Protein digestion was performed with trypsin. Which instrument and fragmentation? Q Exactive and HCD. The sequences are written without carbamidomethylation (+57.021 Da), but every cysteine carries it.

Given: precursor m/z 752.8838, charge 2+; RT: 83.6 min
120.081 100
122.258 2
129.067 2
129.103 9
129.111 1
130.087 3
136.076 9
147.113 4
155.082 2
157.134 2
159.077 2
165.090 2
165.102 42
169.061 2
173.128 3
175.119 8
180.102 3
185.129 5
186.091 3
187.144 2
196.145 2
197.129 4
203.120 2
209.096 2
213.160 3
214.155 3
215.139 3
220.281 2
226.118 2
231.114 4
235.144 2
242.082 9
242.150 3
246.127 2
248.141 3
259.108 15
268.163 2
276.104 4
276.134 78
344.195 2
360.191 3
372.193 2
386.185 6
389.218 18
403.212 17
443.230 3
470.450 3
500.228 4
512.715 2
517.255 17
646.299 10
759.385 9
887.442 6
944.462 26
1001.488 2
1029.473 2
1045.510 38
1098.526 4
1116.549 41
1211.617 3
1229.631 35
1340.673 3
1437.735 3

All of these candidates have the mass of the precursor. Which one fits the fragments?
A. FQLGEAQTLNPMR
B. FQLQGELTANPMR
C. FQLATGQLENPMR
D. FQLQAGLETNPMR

C (FQLATGQLENPMR). Ion types: b and y; matched: 7 for A, 7 for B, 12 for C and 7 for D.

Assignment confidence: 99%
Interpreted peaks: [(120.081, "immonium F"), (276.134, "b(2)"), (1116.549, "y(10)"), (1045.510, "y(9)"), (1229.631, "y(11)"), (944.462, "y(8)"), (389.218, "b(3)"), (517.255, "y(4)"), (403.212, "y(3)"), (259.108, "b(2)-NH3"), (646.299, "y(5)"), (759.385, "y(6)"), (175.119, "y(1)"), (887.442, "y(7)"), (386.185, "y(3)-NH3"), (185.129, "internal-LA"), (500.228, "y(4)-NH3"), (443.230, "b(4)-NH3"), (214.155, "internal-QL-CO"), (1211.617, "y(11)-H2O"), (242.150, "internal-QL"), (248.141, "a(2)"), (1340.673, "y(12)-NH3"), (372.193, "b(3)-NH3"), (159.077, "internal-TG"), (157.134, "internal-LA-CO")]